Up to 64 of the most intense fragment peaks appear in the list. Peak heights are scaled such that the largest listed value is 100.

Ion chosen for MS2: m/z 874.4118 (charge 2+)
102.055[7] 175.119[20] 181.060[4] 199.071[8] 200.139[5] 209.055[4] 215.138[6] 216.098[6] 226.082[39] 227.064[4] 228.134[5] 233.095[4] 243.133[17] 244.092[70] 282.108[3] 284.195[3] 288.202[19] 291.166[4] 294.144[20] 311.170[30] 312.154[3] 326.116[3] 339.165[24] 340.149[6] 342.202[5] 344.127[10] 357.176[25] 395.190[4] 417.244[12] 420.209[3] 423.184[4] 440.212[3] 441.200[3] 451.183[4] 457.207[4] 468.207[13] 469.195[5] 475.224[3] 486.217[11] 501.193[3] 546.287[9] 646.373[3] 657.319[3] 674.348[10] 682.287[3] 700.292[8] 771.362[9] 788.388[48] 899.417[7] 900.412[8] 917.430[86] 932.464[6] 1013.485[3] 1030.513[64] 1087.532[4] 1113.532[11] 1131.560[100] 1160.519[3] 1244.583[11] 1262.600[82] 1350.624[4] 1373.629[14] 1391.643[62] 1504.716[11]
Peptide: ENIEMTIENQEELR, 99%
Formula: C71H118N20O29S | Theoretical neutral mass: 1746.8094 Da | Mass error: -0.2 ppm | Share of listed intensity explained: 84% | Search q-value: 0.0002 | Residues the ladder does not order: E1-N2
Identified fragments:
102.055 a1
175.119 y1
200.139 NI-28 internal
215.138 TI internal
216.098 a2
226.082 b2-18
227.064 b2-17
228.134 NI internal
233.095 MT internal
243.133 IE internal
244.092 b2
288.202 y2
339.165 b3-18
340.149 b3-17
357.176 b3
417.244 y3
468.207 b4-18
469.195 b4-17
475.224 IEMT internal
486.217 b4
501.193 ENQE internal
546.287 y4
657.319 y5-17
674.348 y5
700.292 b6-18
771.362 y6-17
788.388 y6
899.417 y7-18
900.412 y7-17
917.430 y7
1013.485 y8-17
1030.513 y8
1131.560 y9
1244.583 y10-18
1262.600 y10
1373.629 y11-18
1391.643 y11
1504.716 y12

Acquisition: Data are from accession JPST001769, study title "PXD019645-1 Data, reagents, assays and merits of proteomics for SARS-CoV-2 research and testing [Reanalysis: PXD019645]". Proteolysis: trypsin. Which instrument? Orbitrap Fusion Lumos.